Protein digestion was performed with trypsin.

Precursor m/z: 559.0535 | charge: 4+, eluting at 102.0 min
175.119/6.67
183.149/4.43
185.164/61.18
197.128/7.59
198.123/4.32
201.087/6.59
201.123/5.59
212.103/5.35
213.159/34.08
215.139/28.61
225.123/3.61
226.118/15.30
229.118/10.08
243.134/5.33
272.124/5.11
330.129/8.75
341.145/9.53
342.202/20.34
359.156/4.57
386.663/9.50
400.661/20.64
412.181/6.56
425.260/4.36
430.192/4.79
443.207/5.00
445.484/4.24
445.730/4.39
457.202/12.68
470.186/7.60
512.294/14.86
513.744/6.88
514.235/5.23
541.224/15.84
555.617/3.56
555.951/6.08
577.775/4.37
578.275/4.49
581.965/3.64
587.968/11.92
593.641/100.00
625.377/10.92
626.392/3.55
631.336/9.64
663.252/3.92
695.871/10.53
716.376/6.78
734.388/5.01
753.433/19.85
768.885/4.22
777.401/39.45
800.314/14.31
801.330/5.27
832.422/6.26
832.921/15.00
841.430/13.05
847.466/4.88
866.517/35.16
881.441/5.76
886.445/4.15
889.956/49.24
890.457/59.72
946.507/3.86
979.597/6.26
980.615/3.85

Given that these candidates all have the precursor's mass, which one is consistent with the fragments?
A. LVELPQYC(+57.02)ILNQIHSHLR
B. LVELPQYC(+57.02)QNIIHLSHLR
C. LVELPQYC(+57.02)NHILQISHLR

It is C, LVELPQYC(+57.02)NHILQISHLR.

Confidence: 99%
Fragment assignments: 175.12 is y1; 425.26 is y3; 512.29 is y4; 625.38 is y5; 753.43 is y6; 866.52 is y7; 979.60 is y8; 695.87 is y11^2; 777.40 is y12^2; 841.43 is y13^2; 889.96 is y14^2; 593.64 is y14^3; 946.51 is y15^2; 631.34 is y15^3; 213.16 is b2; 342.20 is b3; 768.89 is y12-17^2; 832.42 is y13-18^2; 832.92 is y13-17^2; 881.44 is y14-17^2; 185.16 is a2; 198.12 is PQ-28 internal; 201.12 is IS internal; 215.14 is EL-28 internal; 225.12 is EL-18 internal; 226.12 is PQ internal; 229.12 is VE internal; 243.13 is EL internal; 663.25 is PQYC(+57.02)N internal; 800.31 is PQYC(+57.02)NH internal; 890.46 is y14^2+i